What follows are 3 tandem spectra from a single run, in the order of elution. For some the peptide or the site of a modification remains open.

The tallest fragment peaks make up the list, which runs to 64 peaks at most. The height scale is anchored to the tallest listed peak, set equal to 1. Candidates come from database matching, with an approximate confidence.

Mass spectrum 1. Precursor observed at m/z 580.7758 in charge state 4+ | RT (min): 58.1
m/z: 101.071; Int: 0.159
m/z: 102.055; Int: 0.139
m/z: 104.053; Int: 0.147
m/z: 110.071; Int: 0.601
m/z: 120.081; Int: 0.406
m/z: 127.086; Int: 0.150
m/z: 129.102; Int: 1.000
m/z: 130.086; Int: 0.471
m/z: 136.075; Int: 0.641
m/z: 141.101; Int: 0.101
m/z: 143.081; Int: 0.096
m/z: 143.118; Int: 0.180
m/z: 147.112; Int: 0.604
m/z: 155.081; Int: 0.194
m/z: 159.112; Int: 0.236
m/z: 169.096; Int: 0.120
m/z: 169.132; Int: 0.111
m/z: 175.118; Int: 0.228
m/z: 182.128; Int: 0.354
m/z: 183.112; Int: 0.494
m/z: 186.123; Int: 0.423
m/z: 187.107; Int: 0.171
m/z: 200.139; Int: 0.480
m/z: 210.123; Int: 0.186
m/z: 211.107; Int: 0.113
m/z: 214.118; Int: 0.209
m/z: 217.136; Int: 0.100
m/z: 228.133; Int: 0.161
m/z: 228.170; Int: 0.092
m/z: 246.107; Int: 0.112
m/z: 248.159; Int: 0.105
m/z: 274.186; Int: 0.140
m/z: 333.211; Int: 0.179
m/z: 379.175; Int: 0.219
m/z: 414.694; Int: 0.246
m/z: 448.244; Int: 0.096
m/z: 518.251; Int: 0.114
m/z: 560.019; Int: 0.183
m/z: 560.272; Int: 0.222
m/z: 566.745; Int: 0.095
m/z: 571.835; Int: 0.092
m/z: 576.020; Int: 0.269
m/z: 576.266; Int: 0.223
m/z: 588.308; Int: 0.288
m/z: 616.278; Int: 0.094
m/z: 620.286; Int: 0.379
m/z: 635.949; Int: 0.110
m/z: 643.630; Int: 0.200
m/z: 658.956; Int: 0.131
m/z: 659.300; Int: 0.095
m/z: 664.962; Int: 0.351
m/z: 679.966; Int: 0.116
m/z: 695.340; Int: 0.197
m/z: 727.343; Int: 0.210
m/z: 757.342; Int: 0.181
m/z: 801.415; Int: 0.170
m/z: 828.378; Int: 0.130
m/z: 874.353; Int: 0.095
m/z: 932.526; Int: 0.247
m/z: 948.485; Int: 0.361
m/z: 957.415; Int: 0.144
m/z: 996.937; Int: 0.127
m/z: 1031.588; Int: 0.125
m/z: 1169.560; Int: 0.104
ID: QVVSGTMYHM[+15.9949]VIEAHGDDSVK with an M+1 precursor
Chance of being right: 75%
Also possible: QVVSGTM[+15.9949]YHMVIEAHGDDSVK with an M+1 precursor (15%); QVVSGTMYH[+15.9949]MVIEAHGDDSVK with an M+1 precursor (5%)
Peak annotations, taking the likeliest candidate:
m/z: 101.071; Int: 0.159 "a1"
m/z: 102.055; Int: 0.139 "imm. E"
m/z: 104.053; Int: 0.147 "imm. M"
m/z: 110.071; Int: 0.601 "imm. H"
m/z: 120.081; Int: 0.406 "unknown"
m/z: 127.086; Int: 0.150 "unknown"
m/z: 129.102; Int: 1.000 "y1-H2O"
m/z: 130.086; Int: 0.471 "y1-NH3"
m/z: 136.075; Int: 0.641 "imm. Y"
m/z: 141.101; Int: 0.101 "unknown"
m/z: 143.081; Int: 0.096 "unknown"
m/z: 143.118; Int: 0.180 "unknown"
m/z: 147.112; Int: 0.604 "y1"
m/z: 155.081; Int: 0.194 "unknown"
m/z: 159.112; Int: 0.236 "int(VS-CO)"
m/z: 169.096; Int: 0.120 "int(VS-H2O)"
m/z: 169.132; Int: 0.111 "unknown"
m/z: 175.118; Int: 0.228 "unknown"
m/z: 182.128; Int: 0.354 "unknown"
m/z: 183.112; Int: 0.494 "unknown"
m/z: 186.123; Int: 0.423 "unknown"
m/z: 187.107; Int: 0.171 "int(VS)"
m/z: 200.139; Int: 0.480 "a2"
m/z: 210.123; Int: 0.186 "b2-H2O"
m/z: 211.107; Int: 0.113 "b2-NH3"
m/z: 214.118; Int: 0.209 "unknown"
m/z: 217.136; Int: 0.100 "unknown"
m/z: 228.133; Int: 0.161 "b2"
m/z: 228.170; Int: 0.092 "y2-H2O"
m/z: 246.107; Int: 0.112 "int(SGT)"
m/z: 248.159; Int: 0.105 "unknown"
m/z: 274.186; Int: 0.140 "unknown"
m/z: 333.211; Int: 0.179 "y3"
m/z: 379.175; Int: 0.219 "y7^2"
m/z: 414.694; Int: 0.246 "y8^2"
m/z: 448.244; Int: 0.096 "y4"
m/z: 518.251; Int: 0.114 "unknown"
m/z: 560.019; Int: 0.183 "unknown"
m/z: 560.272; Int: 0.222 "unknown"
m/z: 566.745; Int: 0.095 "b10-H2O^2"
m/z: 571.835; Int: 0.092 "unknown"
m/z: 576.020; Int: 0.269 "parent-H2O^4"
m/z: 576.266; Int: 0.223 "parent-NH3^4"
m/z: 588.308; Int: 0.288 "unknown"
m/z: 616.278; Int: 0.094 "b11-H2O^2"
m/z: 620.286; Int: 0.379 "y6"
m/z: 635.949; Int: 0.110 "y17^3"
m/z: 643.630; Int: 0.200 "unknown"
m/z: 658.956; Int: 0.131 "unknown"
m/z: 659.300; Int: 0.095 "unknown"
m/z: 664.962; Int: 0.351 "y18^3"
m/z: 679.966; Int: 0.116 "unknown"
m/z: 695.340; Int: 0.197 "y13-CH4SO^2"
m/z: 727.343; Int: 0.210 "y13^2"
m/z: 757.342; Int: 0.181 "y7"
m/z: 801.415; Int: 0.170 "unknown"
m/z: 828.378; Int: 0.130 "y8"
m/z: 874.353; Int: 0.095 "unknown"
m/z: 932.526; Int: 0.247 "unknown"
m/z: 948.485; Int: 0.361 "unknown"
m/z: 957.415; Int: 0.144 "y9"
m/z: 996.937; Int: 0.127 "y18^2"
m/z: 1031.588; Int: 0.125 "unknown"
m/z: 1169.560; Int: 0.104 "y11"

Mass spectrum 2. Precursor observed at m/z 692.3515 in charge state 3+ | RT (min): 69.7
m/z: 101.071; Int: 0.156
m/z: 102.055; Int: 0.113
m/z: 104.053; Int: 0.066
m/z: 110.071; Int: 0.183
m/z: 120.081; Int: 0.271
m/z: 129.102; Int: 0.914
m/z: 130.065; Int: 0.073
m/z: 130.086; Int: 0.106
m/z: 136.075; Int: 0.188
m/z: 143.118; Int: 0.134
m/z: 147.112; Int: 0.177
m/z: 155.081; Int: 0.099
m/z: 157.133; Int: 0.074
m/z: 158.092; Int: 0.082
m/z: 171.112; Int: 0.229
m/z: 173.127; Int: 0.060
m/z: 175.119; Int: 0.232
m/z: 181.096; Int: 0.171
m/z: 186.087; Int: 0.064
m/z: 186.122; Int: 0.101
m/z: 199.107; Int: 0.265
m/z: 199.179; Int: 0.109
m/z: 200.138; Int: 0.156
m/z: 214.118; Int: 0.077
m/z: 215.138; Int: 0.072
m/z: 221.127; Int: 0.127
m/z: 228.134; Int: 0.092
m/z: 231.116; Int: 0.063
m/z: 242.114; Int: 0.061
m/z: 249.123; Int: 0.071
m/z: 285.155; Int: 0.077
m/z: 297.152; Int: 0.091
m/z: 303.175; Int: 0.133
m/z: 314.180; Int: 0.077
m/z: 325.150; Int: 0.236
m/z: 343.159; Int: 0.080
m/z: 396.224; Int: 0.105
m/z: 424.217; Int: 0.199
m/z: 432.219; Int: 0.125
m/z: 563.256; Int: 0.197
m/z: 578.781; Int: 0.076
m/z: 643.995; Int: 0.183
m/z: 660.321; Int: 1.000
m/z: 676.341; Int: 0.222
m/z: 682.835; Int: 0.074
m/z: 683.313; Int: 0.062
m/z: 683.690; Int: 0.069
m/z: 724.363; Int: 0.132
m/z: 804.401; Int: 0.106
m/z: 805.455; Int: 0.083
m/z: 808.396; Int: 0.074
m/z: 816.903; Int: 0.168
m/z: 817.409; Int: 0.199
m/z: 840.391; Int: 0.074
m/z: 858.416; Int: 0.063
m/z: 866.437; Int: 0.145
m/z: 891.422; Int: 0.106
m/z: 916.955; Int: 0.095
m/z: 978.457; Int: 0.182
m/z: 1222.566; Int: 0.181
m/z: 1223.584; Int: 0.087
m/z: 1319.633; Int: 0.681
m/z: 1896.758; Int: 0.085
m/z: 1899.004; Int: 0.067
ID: SGPTVNAKPPFSSQLMEQR with an M+1 precursor
Chance of being right: 99%
Peak annotations:
m/z: 101.071; Int: 0.156 "imm. Q"
m/z: 102.055; Int: 0.113 "imm. E"
m/z: 104.053; Int: 0.066 "imm. M"
m/z: 110.071; Int: 0.183 "unknown"
m/z: 120.081; Int: 0.271 "imm. F"
m/z: 129.102; Int: 0.914 "unknown"
m/z: 130.065; Int: 0.073 "unknown"
m/z: 130.086; Int: 0.106 "unknown"
m/z: 136.075; Int: 0.188 "unknown"
m/z: 143.118; Int: 0.134 "unknown"
m/z: 147.112; Int: 0.177 "unknown"
m/z: 155.081; Int: 0.099 "int(GP)"
m/z: 157.133; Int: 0.074 "unknown"
m/z: 158.092; Int: 0.082 "y1-NH3"
m/z: 171.112; Int: 0.229 "int(PT-CO)"
m/z: 173.127; Int: 0.060 "unknown"
m/z: 175.119; Int: 0.232 "y1"
m/z: 181.096; Int: 0.171 "int(PT-H2O)"
m/z: 186.087; Int: 0.064 "int(NA)"
m/z: 186.122; Int: 0.101 "unknown"
m/z: 199.107; Int: 0.265 "int(PT)"
m/z: 199.179; Int: 0.109 "unknown"
m/z: 200.138; Int: 0.156 "int(AK)"
m/z: 214.118; Int: 0.077 "a3"
m/z: 215.138; Int: 0.072 "unknown"
m/z: 221.127; Int: 0.127 "unknown"
m/z: 228.134; Int: 0.092 "unknown"
m/z: 231.116; Int: 0.063 "unknown"
m/z: 242.114; Int: 0.061 "b3"
m/z: 249.123; Int: 0.071 "unknown"
m/z: 285.155; Int: 0.077 "int(VNA)"
m/z: 297.152; Int: 0.091 "unknown"
m/z: 303.175; Int: 0.133 "y2"
m/z: 314.180; Int: 0.077 "int(NAK)"
m/z: 325.150; Int: 0.236 "b4-H2O"
m/z: 343.159; Int: 0.080 "b4"
m/z: 396.224; Int: 0.105 "unknown"
m/z: 424.217; Int: 0.199 "b5-H2O"
m/z: 432.219; Int: 0.125 "y3"
m/z: 563.256; Int: 0.197 "y4"
m/z: 578.781; Int: 0.076 "unknown"
m/z: 643.995; Int: 0.183 "y17^3"
m/z: 660.321; Int: 1.000 "y11^2"
m/z: 676.341; Int: 0.222 "y5"
m/z: 682.835; Int: 0.074 "unknown"
m/z: 683.313; Int: 0.062 "unknown"
m/z: 683.690; Int: 0.069 "unknown"
m/z: 724.363; Int: 0.132 "y12^2"
m/z: 804.401; Int: 0.106 "y6"
m/z: 805.455; Int: 0.083 "unknown"
m/z: 808.396; Int: 0.074 "y14-NH3^2"
m/z: 816.903; Int: 0.168 "y14^2"
m/z: 817.409; Int: 0.199 "y14^2 13C"
m/z: 840.391; Int: 0.074 "unknown"
m/z: 858.416; Int: 0.063 "unknown"
m/z: 866.437; Int: 0.145 "y15^2"
m/z: 891.422; Int: 0.106 "y7"
m/z: 916.955; Int: 0.095 "y16^2"
m/z: 978.457; Int: 0.182 "y8"
m/z: 1222.566; Int: 0.181 "y10"
m/z: 1223.584; Int: 0.087 "unknown"
m/z: 1319.633; Int: 0.681 "y11"
m/z: 1896.758; Int: 0.085 "unknown"
m/z: 1899.004; Int: 0.067 "unknown"

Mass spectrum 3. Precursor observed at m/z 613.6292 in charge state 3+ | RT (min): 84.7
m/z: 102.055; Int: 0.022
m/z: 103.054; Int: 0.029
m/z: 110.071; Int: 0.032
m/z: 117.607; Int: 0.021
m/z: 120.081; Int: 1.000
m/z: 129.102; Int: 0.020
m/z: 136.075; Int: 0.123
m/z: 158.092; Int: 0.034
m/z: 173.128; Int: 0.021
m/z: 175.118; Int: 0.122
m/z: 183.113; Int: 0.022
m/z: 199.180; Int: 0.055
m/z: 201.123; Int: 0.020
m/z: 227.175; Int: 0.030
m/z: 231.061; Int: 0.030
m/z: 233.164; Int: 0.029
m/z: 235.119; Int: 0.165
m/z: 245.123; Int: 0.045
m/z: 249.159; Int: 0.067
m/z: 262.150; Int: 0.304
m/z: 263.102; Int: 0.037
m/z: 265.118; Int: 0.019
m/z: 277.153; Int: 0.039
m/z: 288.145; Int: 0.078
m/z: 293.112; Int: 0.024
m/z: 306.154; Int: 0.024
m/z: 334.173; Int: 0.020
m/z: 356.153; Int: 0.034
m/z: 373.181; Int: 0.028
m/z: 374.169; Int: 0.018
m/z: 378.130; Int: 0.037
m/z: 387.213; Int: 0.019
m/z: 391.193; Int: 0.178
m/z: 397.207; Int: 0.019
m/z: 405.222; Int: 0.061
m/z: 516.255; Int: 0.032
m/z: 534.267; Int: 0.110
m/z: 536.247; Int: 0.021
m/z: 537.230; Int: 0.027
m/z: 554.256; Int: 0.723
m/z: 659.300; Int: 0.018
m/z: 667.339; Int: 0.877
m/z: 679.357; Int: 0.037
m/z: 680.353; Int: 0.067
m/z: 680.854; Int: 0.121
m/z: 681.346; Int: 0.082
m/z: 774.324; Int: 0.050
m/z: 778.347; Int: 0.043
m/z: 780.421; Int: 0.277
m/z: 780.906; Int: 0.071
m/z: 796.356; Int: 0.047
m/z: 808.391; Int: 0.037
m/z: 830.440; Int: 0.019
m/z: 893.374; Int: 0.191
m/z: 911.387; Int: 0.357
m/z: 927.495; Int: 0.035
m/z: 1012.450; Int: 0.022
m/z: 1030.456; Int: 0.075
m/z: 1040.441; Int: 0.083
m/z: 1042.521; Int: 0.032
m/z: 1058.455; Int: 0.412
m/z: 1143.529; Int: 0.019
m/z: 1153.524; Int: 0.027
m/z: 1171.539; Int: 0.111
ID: HPAVEFDDFILYESR with an M+1 precursor
Chance of being right: 99%
Peak annotations:
m/z: 102.055; Int: 0.022 "imm. E"
m/z: 103.054; Int: 0.029 "unknown"
m/z: 110.071; Int: 0.032 "imm. H"
m/z: 117.607; Int: 0.021 "unknown"
m/z: 120.081; Int: 1.000 "imm. F"
m/z: 129.102; Int: 0.020 "unknown"
m/z: 136.075; Int: 0.123 "imm. Y"
m/z: 158.092; Int: 0.034 "y1-NH3"
m/z: 173.128; Int: 0.021 "unknown"
m/z: 175.118; Int: 0.122 "y1"
m/z: 183.113; Int: 0.022 "unknown"
m/z: 199.180; Int: 0.055 "int(IL-CO)"
m/z: 201.123; Int: 0.020 "unknown"
m/z: 227.175; Int: 0.030 "int(IL)"
m/z: 231.061; Int: 0.030 "int(DD)"
m/z: 233.164; Int: 0.029 "unknown"
m/z: 235.119; Int: 0.165 "b2"
m/z: 245.123; Int: 0.045 "y2-NH3"
m/z: 249.159; Int: 0.067 "int(LY-CO)"
m/z: 262.150; Int: 0.304 "y2"
m/z: 263.102; Int: 0.037 "int(FD)"
m/z: 265.118; Int: 0.019 "int(YE-CO)"
m/z: 277.153; Int: 0.039 "int(LY)"
m/z: 288.145; Int: 0.078 "b3-H2O"
m/z: 293.112; Int: 0.024 "int(YE)"
m/z: 306.154; Int: 0.024 "b3"
m/z: 334.173; Int: 0.020 "y5^2"
m/z: 356.153; Int: 0.034 "unknown"
m/z: 373.181; Int: 0.028 "y3-H2O"
m/z: 374.169; Int: 0.018 "y3-NH3"
m/z: 378.130; Int: 0.037 "int(FDD)"
m/z: 387.213; Int: 0.019 "b4-H2O"
m/z: 391.193; Int: 0.178 "y3"
m/z: 397.207; Int: 0.019 "int(PAVE)"
m/z: 405.222; Int: 0.061 "b4"
m/z: 516.255; Int: 0.032 "b5-H2O"
m/z: 534.267; Int: 0.110 "b5"
m/z: 536.247; Int: 0.021 "y4-H2O"
m/z: 537.230; Int: 0.027 "y4-NH3"
m/z: 554.256; Int: 0.723 "y4"
m/z: 659.300; Int: 0.018 "int(PAVEFD)"
m/z: 667.339; Int: 0.877 "y5"
m/z: 679.357; Int: 0.037 "unknown"
m/z: 680.353; Int: 0.067 "unknown"
m/z: 680.854; Int: 0.121 "unknown"
m/z: 681.346; Int: 0.082 "unknown"
m/z: 774.324; Int: 0.050 "unknown"
m/z: 778.347; Int: 0.043 "b7-H2O"
m/z: 780.421; Int: 0.277 "y6"
m/z: 780.906; Int: 0.071 "unknown"
m/z: 796.356; Int: 0.047 "b7"
m/z: 808.391; Int: 0.037 "unknown"
m/z: 830.440; Int: 0.019 "unknown"
m/z: 893.374; Int: 0.191 "b8-H2O"
m/z: 911.387; Int: 0.357 "b8"
m/z: 927.495; Int: 0.035 "y7"
m/z: 1012.450; Int: 0.022 "unknown"
m/z: 1030.456; Int: 0.075 "a9"
m/z: 1040.441; Int: 0.083 "b9-H2O"
m/z: 1042.521; Int: 0.032 "y8"
m/z: 1058.455; Int: 0.412 "b9"
m/z: 1143.529; Int: 0.019 "unknown"
m/z: 1153.524; Int: 0.027 "b10-H2O"
m/z: 1171.539; Int: 0.111 "b10"

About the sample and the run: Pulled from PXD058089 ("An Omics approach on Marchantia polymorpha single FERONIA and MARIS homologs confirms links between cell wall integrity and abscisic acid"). Derived from Marchantia polymorpha. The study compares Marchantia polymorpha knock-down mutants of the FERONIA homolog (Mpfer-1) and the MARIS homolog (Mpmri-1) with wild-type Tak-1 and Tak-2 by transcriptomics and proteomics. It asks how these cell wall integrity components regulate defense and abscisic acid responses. Sample conditions: run type: fraction series; material: thallus with rhizoids; pooled conditions: Tak-1, Tak-2, Mpfer-1, Mpmri-1; extract: strong cation exchange fractionation; fraction: SCX fraction 8. Protease for the digest: trypsin. Mass spectrometer: Q Exactive Plus. Fragmentation method: HCD.